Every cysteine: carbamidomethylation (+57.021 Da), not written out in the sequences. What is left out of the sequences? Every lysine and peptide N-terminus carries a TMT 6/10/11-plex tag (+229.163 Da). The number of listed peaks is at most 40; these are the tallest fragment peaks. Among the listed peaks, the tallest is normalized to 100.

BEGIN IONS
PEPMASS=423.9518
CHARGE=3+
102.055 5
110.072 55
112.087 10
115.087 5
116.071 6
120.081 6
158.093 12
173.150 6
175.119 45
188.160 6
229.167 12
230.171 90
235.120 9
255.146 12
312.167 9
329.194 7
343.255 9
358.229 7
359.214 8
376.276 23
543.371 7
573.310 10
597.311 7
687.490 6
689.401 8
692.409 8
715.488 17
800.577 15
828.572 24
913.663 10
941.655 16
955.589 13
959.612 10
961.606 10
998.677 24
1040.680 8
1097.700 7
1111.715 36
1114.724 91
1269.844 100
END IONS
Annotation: imm(R-NH3) 112.087, y1-NH3 158.093, y1 175.119, intact tag 230.171, y2-NH3 255.146, y3-NH3 312.167, y3 329.194, b1 358.229, a2 687.490, b2 715.488, a3 800.577, b3 828.572, a4 913.663, b4 941.655, b5 998.677, precursor 1269.844
First choice: QKLLGPR
Estimated confidence: confident, 99%
Elemental formula: C52[13C]8H106N14[15N]2O13 | Calculated monoisotopic mass: 1268.8334 Da | Precursor error: +0.1 ppm | Intensity explained: 53% | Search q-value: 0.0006 | Source protein: Epiplakin (EPPK1, P58107) | Position in protein: 952-958 | Protein's organism: Homo sapiens | Neutral mass: 1268.834 Da

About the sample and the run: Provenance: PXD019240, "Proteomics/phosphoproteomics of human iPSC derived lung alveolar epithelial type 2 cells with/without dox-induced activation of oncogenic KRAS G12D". The sample under study is from Homo sapiens. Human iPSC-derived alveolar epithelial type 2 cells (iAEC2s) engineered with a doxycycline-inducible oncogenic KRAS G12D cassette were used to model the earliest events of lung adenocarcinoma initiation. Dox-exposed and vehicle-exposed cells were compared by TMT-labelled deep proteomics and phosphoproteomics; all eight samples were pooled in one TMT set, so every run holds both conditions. Conditions of this sample: strain: iPSC line with NKX2-1 GFP and SFTPC tdTomato reporters; material: iPSC-derived alveolar epithelial type 2 cells; genotype: doxycycline-inducible KRAS G12D in AAVS1; extract: whole proteome; tmt mix: doxycycline vs vehicle. Digest: trypsin. MS instrument: Q Exactive HF-X. Multiply charged fragments may be listed at their singly charged m/z, since the data were charge-deconvoluted.